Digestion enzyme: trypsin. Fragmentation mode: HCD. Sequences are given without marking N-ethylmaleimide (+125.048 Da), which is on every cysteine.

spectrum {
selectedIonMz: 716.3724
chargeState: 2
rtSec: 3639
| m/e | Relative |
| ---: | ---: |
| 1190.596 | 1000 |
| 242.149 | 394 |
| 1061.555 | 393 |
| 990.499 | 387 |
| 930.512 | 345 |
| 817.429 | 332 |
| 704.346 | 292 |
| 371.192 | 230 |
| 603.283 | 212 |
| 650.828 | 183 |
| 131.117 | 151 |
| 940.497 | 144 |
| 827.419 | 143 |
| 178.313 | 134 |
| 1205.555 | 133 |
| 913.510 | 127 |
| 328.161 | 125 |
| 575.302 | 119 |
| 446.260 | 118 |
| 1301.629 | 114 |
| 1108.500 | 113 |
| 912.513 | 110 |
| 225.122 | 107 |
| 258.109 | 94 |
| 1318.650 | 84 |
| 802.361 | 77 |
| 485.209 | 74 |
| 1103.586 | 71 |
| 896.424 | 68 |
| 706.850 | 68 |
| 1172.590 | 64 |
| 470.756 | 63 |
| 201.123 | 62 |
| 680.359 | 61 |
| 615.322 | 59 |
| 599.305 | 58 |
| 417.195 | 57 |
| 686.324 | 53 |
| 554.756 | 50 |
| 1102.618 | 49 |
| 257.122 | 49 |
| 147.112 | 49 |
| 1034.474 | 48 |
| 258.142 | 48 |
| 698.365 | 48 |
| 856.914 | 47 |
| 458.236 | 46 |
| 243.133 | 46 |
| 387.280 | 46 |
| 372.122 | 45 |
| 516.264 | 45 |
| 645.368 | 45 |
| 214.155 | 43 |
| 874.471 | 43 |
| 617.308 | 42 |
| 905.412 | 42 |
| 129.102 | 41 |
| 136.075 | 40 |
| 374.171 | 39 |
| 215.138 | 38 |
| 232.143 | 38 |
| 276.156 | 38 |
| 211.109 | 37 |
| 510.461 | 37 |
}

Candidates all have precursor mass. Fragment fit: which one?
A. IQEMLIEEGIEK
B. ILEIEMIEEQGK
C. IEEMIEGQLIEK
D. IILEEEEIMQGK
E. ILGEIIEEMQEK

It's A: IQEMLIEEGIEK. b and y ions matched: 13 for A, 4 for B, 5 for C, 4 for D and 5 for E.

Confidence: 99%
Assigned peaks: 1190.596 y10, 242.149 b2, 1061.555 y9, 930.512 y8, 817.429 y7, 704.346 y6, 371.192 b3, 650.828 y11-H2O++, 575.302 y5, 446.260 y4, 1301.629 y11-NH3, 225.122 b2-NH3, 258.109 int(QE), 1318.650 y11, 485.209 b4-NH3, 1172.590 y10-H2O, 615.322 b5, 147.112 y1, 258.142 y2-H2O, 243.133 int(IE), 214.155 a2, 129.102 y1-H2O, 374.171 int(EML), 215.138 int(IE-CO), 276.156 y2